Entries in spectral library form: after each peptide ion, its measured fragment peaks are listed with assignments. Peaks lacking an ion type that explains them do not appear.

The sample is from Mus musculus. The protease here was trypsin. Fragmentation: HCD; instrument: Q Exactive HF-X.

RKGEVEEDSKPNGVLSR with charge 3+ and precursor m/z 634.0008
175.12	16	y1
198.12	4	int SK-H2O
216.13	16	int SK
245.12	2	y2-NH3
262.15	2	y2
363.20	3	y7-NH3^2
371.71	15	y7^2
375.24	4	y3
435.76	5	y8^2
472.23	5	b8^2
479.28	12	y9^2
531.33	7	y5
570.78	5	b10-H2O^2
579.79	15	b10^2
725.39	4	y7-NH3
742.42	100	y7
828.42	8	b7
870.52	2	y8
926.42	2	b8-NH3
943.45	34	b8
1012.47	8	b9-H2O
1030.48	17	b9
1158.58	11	b10
Match probability: 99%

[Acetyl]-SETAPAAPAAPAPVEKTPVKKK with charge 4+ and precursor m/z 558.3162
240.13	100	int APA
241.08	29	b2-H2O
270.14	30	int TAP
275.21	16	y2
311.17	22	int APAA
342.13	73	b3-H2O
360.14	17	b3
408.22	21	int PAAPA
413.17	45	b4-H2O
431.17	10	b4
479.26	17	int PAAPAA
577.37	44	y10^2
599.42	16	y5
652.29	15	b7-H2O
661.42	46	y12^2
696.93	17	y13^2
697.44	17	y13^2 13C
780.98	58	y15^2
816.50	14	y16^2
957.60	8	y8
1153.73	16	y10
1224.77	4	y11
1321.83	16	y12
Match probability: 99%

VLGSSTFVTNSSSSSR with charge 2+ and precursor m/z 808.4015
175.12	17	y1
185.16	40	a2
213.16	27	b2
270.18	9	b3
357.21	9	b4
436.22	100	y4
610.28	13	y6
724.33	15	y7
763.44	36	a8
791.43	26	b8
825.37	57	y8
924.44	30	y9
1071.51	21	y10
1172.54	13	y11
1259.57	11	y12
1403.64	27	y14
Match probability: 99%

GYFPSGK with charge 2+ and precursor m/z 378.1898
70.07	26	imm(P)
84.08	12	imm(K-NH3)
120.08	99	imm(F)
129.10	23	y1-H2O
136.08	58	imm(Y)
193.10	100	a2
204.13	19	y2
221.09	18	b2
291.17	17	y3
370.21	6	y4-H2O
388.22	51	y4
535.29	26	y5
Match probability: 99%